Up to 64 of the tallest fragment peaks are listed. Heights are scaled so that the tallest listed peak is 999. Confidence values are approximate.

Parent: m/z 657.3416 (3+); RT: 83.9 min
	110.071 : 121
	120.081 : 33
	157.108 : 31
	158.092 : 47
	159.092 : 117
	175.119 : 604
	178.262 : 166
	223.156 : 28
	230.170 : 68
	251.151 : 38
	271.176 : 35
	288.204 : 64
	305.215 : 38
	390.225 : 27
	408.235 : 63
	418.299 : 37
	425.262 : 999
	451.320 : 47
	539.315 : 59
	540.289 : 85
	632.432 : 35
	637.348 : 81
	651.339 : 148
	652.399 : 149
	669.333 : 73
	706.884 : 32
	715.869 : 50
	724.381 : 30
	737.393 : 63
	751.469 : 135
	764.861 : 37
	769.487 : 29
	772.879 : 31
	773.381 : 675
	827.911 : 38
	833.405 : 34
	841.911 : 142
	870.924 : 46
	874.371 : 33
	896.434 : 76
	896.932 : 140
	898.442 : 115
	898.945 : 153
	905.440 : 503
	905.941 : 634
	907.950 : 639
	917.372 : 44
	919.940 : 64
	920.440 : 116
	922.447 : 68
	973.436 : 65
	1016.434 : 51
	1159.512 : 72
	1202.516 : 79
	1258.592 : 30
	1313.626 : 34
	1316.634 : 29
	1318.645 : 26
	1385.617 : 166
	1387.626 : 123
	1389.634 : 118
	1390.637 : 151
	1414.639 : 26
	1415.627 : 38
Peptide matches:
- [TMTpro]-SFLVWVNEEDHLR plus a sodium ion in place of a proton (+21.982 Da), site not determined [probable, 90%]
Taxon: Mus musculus
Observed mass: 1969.003 Da
Marked peaks: y3 425.262, y1 175.119, b3 652.399, p-H2O+++ 651.339, b11++ 841.911, b4 751.469, immonium H 110.071, immonium W 159.092, y4 540.289, y9-NH3 1202.516, y5 669.333, y2 288.204, y3-NH3 408.235, b2 539.315, y8-NH3 1016.434, y1-NH3 158.092, y7-NH3 917.372, intact tag 305.215, y2-NH3 271.176, immonium F 120.081, y1-H2O 157.108

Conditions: The sample was obtained from Mus musculus. Sample details: material: heart. Enzyme: trypsin. Instrument: Orbitrap Fusion Lumos, HCD.